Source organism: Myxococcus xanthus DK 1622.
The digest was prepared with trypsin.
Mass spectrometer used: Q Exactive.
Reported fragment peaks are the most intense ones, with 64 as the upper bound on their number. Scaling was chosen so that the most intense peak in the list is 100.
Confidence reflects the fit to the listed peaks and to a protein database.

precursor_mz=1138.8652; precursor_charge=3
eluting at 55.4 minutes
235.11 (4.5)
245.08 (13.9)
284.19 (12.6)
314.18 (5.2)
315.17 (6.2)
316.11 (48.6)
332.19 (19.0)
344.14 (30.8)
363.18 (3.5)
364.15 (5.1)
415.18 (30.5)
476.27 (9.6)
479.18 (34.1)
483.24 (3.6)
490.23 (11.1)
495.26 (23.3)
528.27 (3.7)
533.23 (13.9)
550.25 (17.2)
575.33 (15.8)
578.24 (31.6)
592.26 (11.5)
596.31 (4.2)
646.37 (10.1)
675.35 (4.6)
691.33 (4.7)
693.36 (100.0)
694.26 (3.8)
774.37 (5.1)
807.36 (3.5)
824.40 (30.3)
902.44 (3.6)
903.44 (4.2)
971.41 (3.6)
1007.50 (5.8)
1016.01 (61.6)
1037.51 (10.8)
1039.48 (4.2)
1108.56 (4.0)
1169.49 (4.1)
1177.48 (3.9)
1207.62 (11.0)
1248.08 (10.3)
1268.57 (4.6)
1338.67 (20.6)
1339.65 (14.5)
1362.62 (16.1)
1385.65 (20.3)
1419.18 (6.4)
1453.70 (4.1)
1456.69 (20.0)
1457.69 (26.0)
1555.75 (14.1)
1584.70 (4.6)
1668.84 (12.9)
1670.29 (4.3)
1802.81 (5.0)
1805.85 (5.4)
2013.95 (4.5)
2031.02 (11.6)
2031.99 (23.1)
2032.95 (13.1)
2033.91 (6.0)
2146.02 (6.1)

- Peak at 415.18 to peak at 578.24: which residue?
  With a residue mass of 163.06, tyrosine (Y) matches the gap of 163.06.

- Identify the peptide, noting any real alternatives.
  VDEAYITQSMMDPGAHLVAGYQNVMPTYQGK
ID confidence: 0.99

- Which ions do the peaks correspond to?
  332.19 y3, 495.26 y4, 596.31 y5, 693.36 y6, 824.40 y7, 1037.51 y9, 1385.65 y12, 1456.69 y13, 1555.75 y14, 1668.84 y15, 903.44 y16^2, 2031.02 y19, 1016.01 y19^2, 2146.02 y20, 1248.08 y23^2, 1362.62 y25^2, 1419.18 y26^2, 344.14 b3, 415.18 b4, 578.24 b5, 691.33 b6, 314.18 y3-H2O, 315.17 y3-NH3, 675.35 y6-H2O, 807.36 y7-NH3, 2013.95 y19-NH3, 1007.50 y19-NH3^2, 774.37 b7-H2O, 902.44 b8-H2O, 550.25 a5, 235.11 AY internal, 245.08 DE internal, 316.11 DEA internal, 363.18 PGAH internal, 364.15 EAY internal, 479.18 DEAY internal, 490.23 PTYQ internal, 575.33 PGAHLV internal, 1457.69 y13 isotope